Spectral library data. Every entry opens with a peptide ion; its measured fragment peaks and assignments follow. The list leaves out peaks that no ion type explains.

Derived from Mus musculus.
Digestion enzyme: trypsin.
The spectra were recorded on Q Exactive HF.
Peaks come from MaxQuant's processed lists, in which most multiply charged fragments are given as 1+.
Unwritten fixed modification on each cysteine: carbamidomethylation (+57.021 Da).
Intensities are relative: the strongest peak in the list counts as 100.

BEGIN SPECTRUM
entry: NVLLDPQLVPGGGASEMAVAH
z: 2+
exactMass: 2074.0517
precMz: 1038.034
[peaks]
mz 1635.7877; height 4; ion y17
mz 1520.7571; height 33; ion y16
mz 1295.6483; height 4; ion y14
mz 1182.5570; height 10; ion y13
mz 1083.4905; height 100; ion y12
mz 1065.4836; height 3; ion y12-H2O
mz 992.5790; height 11; ion b9
mz 893.5098; height 5; ion b8
mz 555.3134; height 6; ion b5
mz 454.2299; height 4; ion int. LDPQ
mz 440.2878; height 4; ion b4
mz 438.2717; height 12; ion int. PQLV
mz 397.2190; height 1; ion y4
mz 342.2024; height 4; ion int. LLD
mz 341.1458; height 1; ion int. DPQ
mz 339.2031; height 18; ion int. PQL
mz 327.2028; height 24; ion b3
mz 299.2083; height 3; ion a3
mz 227.1141; height 3; ion y2
mz 226.1190; height 10; ion int. PQ
mz 214.1189; height 19; ion b2
mz 186.1240; height 17; ion a2
mz 156.0771; height 2; ion y1
END SPECTRUM
Confidence: very high, 99%